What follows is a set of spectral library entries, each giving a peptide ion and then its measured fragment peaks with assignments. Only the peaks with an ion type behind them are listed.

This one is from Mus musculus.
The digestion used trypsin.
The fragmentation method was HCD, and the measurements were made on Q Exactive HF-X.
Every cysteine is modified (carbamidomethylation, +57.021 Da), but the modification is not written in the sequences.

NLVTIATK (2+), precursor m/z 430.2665
200.139  999 = a2; 129.102  788 = y1-H2O; 632.402  664 = y6; 533.330  475 = y5; 228.135  266 = b2; 319.198  216 = y3; 147.113  169 = y1; 248.161  169 = y2; 432.282  112 = y4; 130.087  88 = y1-NH3;
745.485  87 = y7; 614.390  83 = y6-H2O; 327.203  73 = b3
ID confidence: 99%

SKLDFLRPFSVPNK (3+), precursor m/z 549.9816
129.102  999 = y1-H2O; 716.901  405 = y12++; 358.209  325 = y3; 216.134  231 = b2; 660.359  203 = y11++; 147.113  170 = y1; 602.846  119 = y10++; 444.245  86 = b4; 130.087  81 = y1-NH3; 341.181  74 = y3-NH3;
120.081  68 = Imm-F; 311.208  60 = b3-H2O; 329.218  60 = b3; 198.124  59 = b2-H2O; 520.969  49 = y13+++; 261.156  45 = y2; 340.198  34 = y3-H2O; 788.431  31 = y7; 199.108  30 = b2-NH3; 544.308  29 = y5;
645.863  28 = b11++; 596.333  25 = b10++; 244.130  24 = y2-NH3; 708.390  23 = y12-NH3++; 529.310  23 = y9++
ID confidence: 99%

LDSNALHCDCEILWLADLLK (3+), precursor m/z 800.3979
858.510  999 = y7; 159.092  555 = Imm-W; 672.434  476 = y6; 971.587  454 = y8; 559.345  450 = y5; 229.119  302 = b2; 1315.487  290 = b11; 201.123  260 = a2; 658.254  242 = b11++; 147.113  213 = y1;
129.102  183 = y1-H2O; 110.072  173 = Imm-H; 260.195  165 = y2; 714.800  159 = b12++; 102.055  148 = Imm-E; 373.281  140 = y3; 1428.588  132 = b12; 133.042  100 = Imm-C(cam); 488.315  92 = y4
ID confidence: 99%

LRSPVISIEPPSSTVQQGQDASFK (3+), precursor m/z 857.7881
788.884  999 = y15++; 995.588  917 = b9; 1008.478  134 = y9; 752.356  131 = y7; 866.547  127 = b8; 666.431  124 = b6; 129.102  122 = y1-H2O; 780.373  118 = y15-NH3++; 967.600  101 = a9; 991.453  97 = y9-NH3;
381.213  83 = y3; 147.113  82 = y1; 880.420  80 = y8; 1576.766  74 = y15; 1479.708  71 = y14; 779.878  70 = y15-H2O++; 1107.537  69 = y10; 863.396  68 = y8-NH3; 120.081  63 = Imm-F; 553.343  58 = b5;
294.181  55 = y2; 368.230  51 = b7-H2O++; 838.551  50 = a8; 282.145  50 = internal-PPS; 201.123  48 = internal-IS; 567.280  45 = y5; 424.771  45 = b8-H2O++; 1208.588  43 = y11; 740.358  43 = y14++; 495.737  41 = y9-H2O++;
101.071  40 = Imm-Q; 102.055  39 = Imm-E
ID confidence: 99%